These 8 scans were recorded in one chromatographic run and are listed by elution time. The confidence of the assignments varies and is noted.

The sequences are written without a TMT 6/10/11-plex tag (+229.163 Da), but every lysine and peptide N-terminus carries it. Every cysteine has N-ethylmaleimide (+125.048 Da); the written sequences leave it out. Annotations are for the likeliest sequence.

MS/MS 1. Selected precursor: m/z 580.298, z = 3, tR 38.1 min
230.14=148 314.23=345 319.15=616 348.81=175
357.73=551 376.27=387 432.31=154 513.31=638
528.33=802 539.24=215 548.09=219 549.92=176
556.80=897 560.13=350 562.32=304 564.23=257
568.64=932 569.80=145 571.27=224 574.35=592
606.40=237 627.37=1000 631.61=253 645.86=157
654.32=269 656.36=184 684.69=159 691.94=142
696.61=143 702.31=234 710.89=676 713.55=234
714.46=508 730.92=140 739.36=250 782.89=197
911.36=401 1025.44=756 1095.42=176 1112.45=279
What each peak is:
| m/z | ion |
|---|---|
| 319.15 | y3 |
| 432.31 | y4 |
| 513.31 | y9^2+ |
| 528.33 | b3 |
| 556.80 | y10^2+ |
| 574.35 | precursor-H2O^3+ |
| 606.40 | y11^2+ |
| 627.37 | b4 |
| 654.32 | b10^2+ |
| 702.31 | b11-H2O^2+ or b11-NH3^2+ |
| 710.89 | b11^2+ |
| 714.46 | b5 |
| 739.36 | b12^2+ or y6-H2O |
| 782.89 | b13^2+ |
| 911.36 | y8 |
| 1025.44 | y9 |
| 1095.42 | y10-NH3 |
| 1112.45 | y10 |
Proposed sequence: GIQVSNN[Ammonia-loss]GPCLGSR - very weak, 25%; else GIQVSN[Ammonia-loss]NGPCLGSR - very weak, 15%; else none of these - weak, 60%
Localization is not certain.

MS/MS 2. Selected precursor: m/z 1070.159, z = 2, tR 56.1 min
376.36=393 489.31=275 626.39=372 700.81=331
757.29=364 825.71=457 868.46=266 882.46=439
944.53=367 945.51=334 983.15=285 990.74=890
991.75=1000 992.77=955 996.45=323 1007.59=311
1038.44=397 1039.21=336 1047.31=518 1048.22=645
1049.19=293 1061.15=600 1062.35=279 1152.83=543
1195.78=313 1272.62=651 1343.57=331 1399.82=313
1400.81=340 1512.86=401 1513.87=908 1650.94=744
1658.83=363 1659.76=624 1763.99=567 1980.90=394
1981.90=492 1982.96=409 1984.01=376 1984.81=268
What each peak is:
| m/z | ion |
|---|---|
| 376.36 | y1 |
| 489.31 | y2 |
| 626.39 | y3 |
| 825.71 | b10^2+ |
| 944.53 | b3 |
| 1399.82 | b8 |
| 1400.81 | b8 isotope |
| 1512.86 | b9 |
Proposed sequence: CKELGITALHIK selected as M+1 - moderate, 70%; else none of these - very weak, 30%

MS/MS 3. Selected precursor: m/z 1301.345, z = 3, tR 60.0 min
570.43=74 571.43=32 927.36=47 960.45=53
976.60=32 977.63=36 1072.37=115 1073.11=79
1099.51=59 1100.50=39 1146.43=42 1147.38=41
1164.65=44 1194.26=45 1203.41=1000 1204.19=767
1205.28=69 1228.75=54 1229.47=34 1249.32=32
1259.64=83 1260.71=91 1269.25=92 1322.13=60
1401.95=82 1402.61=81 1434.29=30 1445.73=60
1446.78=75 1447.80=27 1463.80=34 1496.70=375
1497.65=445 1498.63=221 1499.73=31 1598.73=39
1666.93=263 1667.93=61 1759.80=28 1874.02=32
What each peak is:
| m/z | ion |
|---|---|
| 570.43 | y3 |
| 571.43 | y3 isotope |
| 976.60 | b4 |
| 1072.37 | b15^2+ |
| 1099.51 | y7 |
| 1100.50 | y7 isotope |
| 1164.65 | y18^2+ |
| 1194.26 | b17-H2O^2+ |
| 1203.41 | b17^2+ |
| 1229.47 | y19^2+ |
| 1259.64 | b7 |
| 1322.13 | y21^2+ |
| 1401.95 | b21^2+ |
| 1445.73 | b9 |
| 1463.80 | y24^2+ |
| 1497.65 | y11 |
| 1498.63 | y11 isotope |
| 1598.73 | b24^2+ |
| 1666.93 | b25^2+ |
| 1759.80 | y13 |
Proposed sequence: FKLEAPDADELPRSDFDPGQ[Deamidated]DTYQHPPK - very weak, 20%; else FKLEAPDADELPRSDFDPGQDTYQ[Deamidated]HPPK - very weak, 15%; else none of these - moderate, 65%
Localization is not certain.

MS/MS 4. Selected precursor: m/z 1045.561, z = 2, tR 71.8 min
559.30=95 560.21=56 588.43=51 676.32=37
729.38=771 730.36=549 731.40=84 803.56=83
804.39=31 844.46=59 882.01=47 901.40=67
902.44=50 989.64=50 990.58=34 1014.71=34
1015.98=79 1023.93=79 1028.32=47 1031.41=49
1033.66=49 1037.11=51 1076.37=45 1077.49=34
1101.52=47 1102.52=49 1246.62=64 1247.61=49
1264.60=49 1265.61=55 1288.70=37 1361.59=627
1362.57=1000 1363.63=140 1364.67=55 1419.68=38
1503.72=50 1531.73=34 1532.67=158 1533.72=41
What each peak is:
| m/z | ion |
|---|---|
| 559.30 | y5 |
| 588.43 | b4 |
| 729.38 | y7 |
| 803.56 | b6 |
| 804.39 | b6 isotope |
| 844.46 | y8 |
| 901.40 | y9 |
| 989.64 | b7 |
| 990.58 | b7 isotope |
| 1014.71 | y10 |
| 1076.37 | b8 |
| 1077.49 | b8 isotope |
| 1101.52 | y11 |
| 1246.62 | b10 |
| 1247.61 | b10 isotope |
| 1361.59 | b11 |
| 1503.72 | a13 |
| 1531.73 | b13 |
Proposed sequence: GSTLSQWSLGN[Deamidated]GIPVTSR - very strong, 99%
Calculated monoisotopic mass: 2089.1007 Da

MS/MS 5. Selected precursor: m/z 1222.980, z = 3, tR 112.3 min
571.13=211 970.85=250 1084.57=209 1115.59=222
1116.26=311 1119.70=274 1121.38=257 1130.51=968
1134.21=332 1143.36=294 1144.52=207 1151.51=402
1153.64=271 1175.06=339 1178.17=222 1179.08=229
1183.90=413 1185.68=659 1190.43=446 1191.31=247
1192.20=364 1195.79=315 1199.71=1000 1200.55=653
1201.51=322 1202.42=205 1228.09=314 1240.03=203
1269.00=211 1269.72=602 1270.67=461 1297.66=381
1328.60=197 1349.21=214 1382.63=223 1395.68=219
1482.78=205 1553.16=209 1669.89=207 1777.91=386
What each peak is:
| m/z | ion |
|---|---|
| 1134.21 | b18-H2O^2+ |
| 1143.36 | b18^2+ |
| 1199.71 | b19^2+ |
| 1269.72 | y10 |
| 1270.67 | y10 isotope |
| 1382.63 | y11 |
| 1553.16 | b26^2+ |
Proposed sequence: EVES[Formyl]VTPEHCIFASNTSALPINQIAAVSK - very weak, 15%; else EVESVT[Formyl]PEHCIFASNTSALPINQIAAVSK - very weak, 5%; else EVESVTPEHCIFASNTS[Formyl]ALPINQIAAVSK - very weak, 5%; else EVESVTPEHCIFAS[Formyl]NTSALPINQIAAVSK - very weak, 5%; else none of these - moderate, 70%
Localization is not certain.

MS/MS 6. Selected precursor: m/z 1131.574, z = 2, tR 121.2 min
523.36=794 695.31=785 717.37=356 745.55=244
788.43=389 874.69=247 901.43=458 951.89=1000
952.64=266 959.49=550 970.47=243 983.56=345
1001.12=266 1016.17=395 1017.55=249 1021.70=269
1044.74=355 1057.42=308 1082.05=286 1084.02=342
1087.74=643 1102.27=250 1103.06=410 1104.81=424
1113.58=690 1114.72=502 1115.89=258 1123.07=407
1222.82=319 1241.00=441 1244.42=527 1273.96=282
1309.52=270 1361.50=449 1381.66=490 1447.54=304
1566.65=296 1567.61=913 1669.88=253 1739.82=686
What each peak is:
| m/z | ion |
|---|---|
| 523.36 | y2 |
| 695.31 | y4 |
| 717.37 | b4 |
| 788.43 | b5 |
| 901.43 | b6 |
| 952.64 | y7 |
| 1361.50 | y10 |
| 1381.66 | b10 |
| 1567.61 | b12 |
| 1739.82 | b14 |
Proposed sequence: LNMEAIN[Deamidated]YMAADGDFK - strong, 85%; else none of these - very weak, 15%
Calculated monoisotopic mass: 2261.1114 Da

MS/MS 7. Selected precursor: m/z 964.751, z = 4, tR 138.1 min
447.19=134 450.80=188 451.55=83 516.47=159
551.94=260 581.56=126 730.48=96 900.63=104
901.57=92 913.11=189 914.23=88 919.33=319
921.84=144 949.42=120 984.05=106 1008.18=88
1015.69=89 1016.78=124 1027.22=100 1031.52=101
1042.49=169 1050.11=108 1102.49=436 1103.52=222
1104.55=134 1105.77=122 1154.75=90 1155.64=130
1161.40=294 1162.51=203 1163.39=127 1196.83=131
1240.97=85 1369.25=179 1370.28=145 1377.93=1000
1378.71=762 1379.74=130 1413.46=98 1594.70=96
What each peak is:
| m/z | ion |
|---|---|
| 447.19 | y2 |
| 450.80 | b7^2+ |
| 551.94 | b9^2+ |
| 581.56 | y9^2+ |
| 730.48 | b5 |
| 900.63 | b7 |
| 1008.18 | b17^2+ |
| 1031.52 | b8 |
| 1102.49 | b9 |
| 1103.52 | b9 isotope |
| 1161.40 | y9 |
| 1162.51 | y9 isotope |
| 1377.93 | y23^2+ |
| 1413.46 | y24^2+ |
Proposed sequence: FPGQAIGMAPPIYTEVLEYDDGTPATMSQVAK - strong, 90%
Calculated monoisotopic mass: 3854.9516 Da | Specificity: one end was not made by the enzyme

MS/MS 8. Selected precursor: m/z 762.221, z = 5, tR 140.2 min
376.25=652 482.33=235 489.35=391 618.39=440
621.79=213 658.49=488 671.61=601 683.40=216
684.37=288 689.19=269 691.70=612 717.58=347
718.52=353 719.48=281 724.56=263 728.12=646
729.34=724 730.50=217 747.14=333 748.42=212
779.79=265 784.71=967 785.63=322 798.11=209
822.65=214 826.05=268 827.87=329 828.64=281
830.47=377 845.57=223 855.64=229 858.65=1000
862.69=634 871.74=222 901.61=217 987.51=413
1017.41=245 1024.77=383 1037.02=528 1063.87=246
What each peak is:
| m/z | ion |
|---|---|
| 376.25 | y1 |
| 489.35 | y2 |
| 618.39 | y3 |
| 658.49 | b4 |
| 689.19 | y15^3+ |
| 717.58 | y4 |
| 747.14 | y17^3+ |
| 784.71 | y18^3+ or b12^2+ |
| 822.65 | y19^3+ |
| 826.05 | y13^2+ |
| 855.64 | y20^3+ |
| 862.69 | b14-H2O^2+ |
| 871.74 | b14^2+ |
| 1017.41 | y24^3+ |
Proposed sequence: IEEGVPQFLVLISSGKSDDEVDDSAVELK selected as M+1 - strong, 90%
Calculated monoisotopic mass: 3805.0493 Da

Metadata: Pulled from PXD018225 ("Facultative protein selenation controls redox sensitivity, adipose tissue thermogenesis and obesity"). The sample under study is from Mus musculus. Digestion protease: trypsin. Recorded with CID fragmentation (instrument: LTQ Orbitrap Velos). Expect fragment mass errors of up to 0.5 m/z.